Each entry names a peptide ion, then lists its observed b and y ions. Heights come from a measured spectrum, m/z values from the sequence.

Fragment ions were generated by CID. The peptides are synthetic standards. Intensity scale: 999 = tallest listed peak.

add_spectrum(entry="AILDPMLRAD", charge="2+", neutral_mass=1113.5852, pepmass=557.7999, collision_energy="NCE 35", mzs=np.array([185.128, 205.082, 298.213, 351.684, 361.183, 409.197, 413.239, 455.763, 465.739, 474.267, 491.281, 510.292, 522.281, 605.308, 641.333, 702.360, 754.417, 817.387, 910.518, 930.471]), intensities=np.array([170, 20, 130, 310, 110, 40, 410, 70, 460, 60, 240, 50, 60, 40, 30, 999, 100, 519, 80, 500]), assignment=["b2+", "y2+", "b3+", "y6++", "y3+", "y7++", "b4+", "b8++", "y8++", "y4+", "b9++", "b5+", "y9++", "y5+", "b6+", "y6+", "b7+", "y7+", "b8+", "y8+"])

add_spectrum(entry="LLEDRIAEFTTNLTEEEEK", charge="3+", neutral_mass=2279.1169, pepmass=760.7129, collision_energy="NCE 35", mzs=np.array([276.155, 405.198, 406.237, 471.245, 496.233, 534.241, 544.293, 546.756, 594.817, 597.280, 627.346, 645.340, 663.283, 670.814, 702.362, 735.336, 740.430, 764.331, 809.428, 811.467, 827.396, 873.949, 877.415, 938.470, 940.510, 991.458, 1002.992, 1027.482, 1067.513, 1087.578, 1092.505, 1188.626, 1193.553, 1289.674, 1403.717]), intensities=np.array([176, 235, 118, 235, 118, 646, 529, 294, 470, 176, 529, 588, 999, 294, 999, 176, 823, 118, 764, 470, 118, 176, 823, 470, 705, 940, 353, 588, 588, 411, 646, 235, 235, 118, 59]), assignment=["y2+", "y3+", "b7++", "b4+", "y8++", "y4+", "b9++", "y9++", "b10++", "y10++", "b5+", "b11++", "y5+", "y11++", "b12++", "y12++", "b6+", "y6+", "b14++", "b7+", "y14++", "b15++", "y7+", "b16++", "b8+", "y8+", "b17++", "y17++", "b18++", "b9+", "y9+", "b10+", "y10+", "b11+", "b12+"])

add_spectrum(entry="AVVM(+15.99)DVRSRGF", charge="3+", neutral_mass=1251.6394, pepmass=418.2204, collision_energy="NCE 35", mzs=np.array([166.086, 171.113, 270.181, 361.209, 379.209, 394.210, 492.240, 532.244, 541.774, 544.287, 591.308]), intensities=np.array([30, 60, 20, 220, 20, 70, 80, 60, 999, 100, 30]), assignment=["y1+", "b2+", "b3+", "y6++", "y3+", "b7++", "y8++", "b5+", "y9++", "b10++", "y10++"])

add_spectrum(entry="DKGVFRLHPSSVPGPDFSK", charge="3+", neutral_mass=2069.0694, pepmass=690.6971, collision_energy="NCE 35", mzs=np.array([234.145, 244.129, 301.151, 325.661, 374.187, 381.213, 400.219, 477.269, 496.240, 510.753, 525.796, 559.280, 569.312, 593.293, 612.828, 627.809, 650.314, 662.362, 684.351, 703.389, 710.888, 739.399, 747.367, 762.402, 787.926, 816.473, 835.936, 845.439, 846.436, 885.470, 913.981, 918.973, 933.468, 953.532, 962.489, 1020.500, 1117.552, 1323.717]), intensities=np.array([20, 20, 10, 30, 80, 90, 10, 220, 10, 20, 50, 280, 80, 50, 160, 40, 80, 579, 50, 20, 40, 30, 999, 50, 40, 90, 110, 200, 70, 90, 659, 190, 100, 519, 130, 50, 120, 50]), assignment=["y2+", "b2+", "b3+", "y6++", "y7++", "y3+", "b4+", "b8++", "y4+", "y10++", "b9++", "y11++", "b10++", "y5+", "b11++", "y12++", "y6+", "b12++", "y13++", "b6+", "b13++", "b14++", "y7+", "y14++", "b15++", "b7+", "y15++", "b16++", "y8+", "y16++", "y17++", "b17++", "y9+", "b8+", "b18++", "y10+", "y11+", "b12+"])

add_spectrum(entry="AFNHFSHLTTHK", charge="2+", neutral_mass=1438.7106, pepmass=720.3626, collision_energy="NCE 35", mzs=np.array([284.172, 368.709, 385.219, 421.191, 470.215, 485.759, 486.267, 528.257, 554.288, 578.780, 599.351, 611.310, 617.283, 647.310, 684.844, 704.315, 736.410, 823.442, 841.374, 954.458, 970.510, 1055.506, 1107.569, 1156.553, 1221.612, 1293.612]), intensities=np.array([163, 93, 186, 70, 279, 116, 395, 139, 441, 186, 372, 883, 651, 999, 674, 395, 163, 976, 349, 441, 929, 256, 232, 232, 70, 395]), assignment=["y2+", "y6++", "y3+", "b7++", "b4+", "y8++", "y4+", "b9++", "y9++", "b10++", "y5+", "y10++", "b5+", "b11++", "y11++", "b6+", "y6+", "y7+", "b7+", "b8+", "y8+", "b9+", "y9+", "b10+", "y10+", "b11+"])

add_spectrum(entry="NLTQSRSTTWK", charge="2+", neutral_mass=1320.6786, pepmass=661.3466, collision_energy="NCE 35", mzs=np.array([228.134, 311.663, 329.182, 333.192, 389.714, 433.230, 434.240, 457.241, 495.254, 497.259, 535.287, 544.273, 547.783, 588.294, 604.325, 622.320, 700.374, 778.421, 787.406, 865.453, 888.453, 989.501, 993.511, 1094.559, 1175.580]), intensities=np.array([160, 30, 50, 350, 10, 20, 140, 10, 20, 50, 90, 20, 969, 30, 290, 160, 150, 110, 70, 390, 280, 999, 320, 729, 789]), assignment=["b2+", "y5++", "b3+", "y2+", "y6++", "y7++", "y3+", "b4+", "b9++", "y8++", "y4+", "b5+", "y9++", "b10++", "y10++", "y5+", "b6+", "y6+", "b7+", "y7+", "b8+", "b9+", "y8+", "y9+", "b10+"])

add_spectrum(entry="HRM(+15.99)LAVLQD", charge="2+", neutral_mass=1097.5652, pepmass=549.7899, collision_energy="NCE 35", mzs=np.array([262.103, 277.647, 294.167, 313.166, 362.700, 375.187, 419.242, 441.203, 474.256, 481.260, 483.271, 625.324, 658.377, 724.392, 805.412, 837.476, 961.514]), intensities=np.array([90, 10, 20, 30, 120, 120, 250, 30, 90, 10, 999, 120, 20, 360, 10, 350, 10]), assignment=["y2+", "b4++", "b2+", "b5++", "b6++", "y3+", "b7++", "b3+", "y4+", "y8++", "b8++", "b5+", "y6+", "b6+", "y7+", "b7+", "y8+"])

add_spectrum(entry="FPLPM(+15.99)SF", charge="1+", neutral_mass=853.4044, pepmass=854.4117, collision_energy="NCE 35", mzs=np.array([245.128, 358.213, 400.154, 497.206, 602.301, 610.291, 689.333, 707.343]), intensities=np.array([40, 20, 40, 999, 110, 200, 490, 150]), assignment=["b2+", "b3+", "y3+", "y4+", "b5+", "y5+", "b6+", "y6+"])

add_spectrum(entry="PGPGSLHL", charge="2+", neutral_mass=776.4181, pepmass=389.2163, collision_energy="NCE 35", mzs=np.array([132.102, 155.081, 252.134, 269.161, 309.156, 312.179, 323.669, 340.690, 382.245, 396.188, 469.277, 509.272, 526.298, 623.351, 646.331, 680.373]), intensities=np.array([20, 250, 20, 110, 30, 999, 789, 60, 50, 30, 40, 110, 100, 689, 100, 360]), assignment=["y1+", "b2+", "b3+", "y2+", "b4+", "y6++", "b7++", "y7++", "y3+", "b5+", "y4+", "b6+", "y5+", "y6+", "b7+", "y7+"])

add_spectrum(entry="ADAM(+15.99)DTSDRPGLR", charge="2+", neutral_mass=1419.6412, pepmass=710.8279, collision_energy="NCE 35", mzs=np.array([442.277, 451.246, 598.378, 617.796, 823.277, 979.379]), intensities=np.array([207, 379, 379, 999, 103, 69]), assignment=["y4+", "y8++", "y5+", "y11++", "b8+", "b9+"])